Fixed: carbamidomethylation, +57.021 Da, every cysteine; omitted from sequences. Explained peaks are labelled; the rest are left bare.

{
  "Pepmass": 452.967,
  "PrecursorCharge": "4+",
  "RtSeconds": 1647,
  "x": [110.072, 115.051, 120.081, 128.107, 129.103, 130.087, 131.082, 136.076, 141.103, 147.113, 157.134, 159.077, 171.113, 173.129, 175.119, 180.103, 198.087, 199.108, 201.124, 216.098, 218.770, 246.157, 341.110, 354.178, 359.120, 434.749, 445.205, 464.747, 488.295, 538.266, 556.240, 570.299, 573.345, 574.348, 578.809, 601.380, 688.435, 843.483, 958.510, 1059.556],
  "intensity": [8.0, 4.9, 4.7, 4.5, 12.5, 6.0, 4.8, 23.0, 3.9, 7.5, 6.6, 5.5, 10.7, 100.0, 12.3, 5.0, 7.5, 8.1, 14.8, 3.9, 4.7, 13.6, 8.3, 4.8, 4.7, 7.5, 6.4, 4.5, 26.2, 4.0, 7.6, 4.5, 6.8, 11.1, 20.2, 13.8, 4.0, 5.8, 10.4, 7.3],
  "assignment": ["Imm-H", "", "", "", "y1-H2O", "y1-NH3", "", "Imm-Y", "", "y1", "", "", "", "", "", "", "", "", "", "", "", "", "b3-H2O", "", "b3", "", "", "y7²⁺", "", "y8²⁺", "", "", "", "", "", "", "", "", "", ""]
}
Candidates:
1. EDNYVIM[+15.9949]TTAHK[+114.0429]EK - good
Modified residues: oxidation on M7 and a diglycine remnant of ubiquitin on K12
Chemical formula: C76H121N21O28S
Bond coverage: 4 of 13
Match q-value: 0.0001
Organism: Homo sapiens

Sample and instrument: Species sampled: Homo sapiens. Experimental condition: strain: U2OS; material: cells; treatment: MG132 (proteasome inhibitor); dose: 10 µM; time: 4 h; medium: DMEM with 10% fetal bovine serum; extract: diGly (K-ε-GG) antibody enrichment; fraction: pool P1. The digesting enzyme was trypsin. Fragment spectra were generated by HCD and measured on Q Exactive.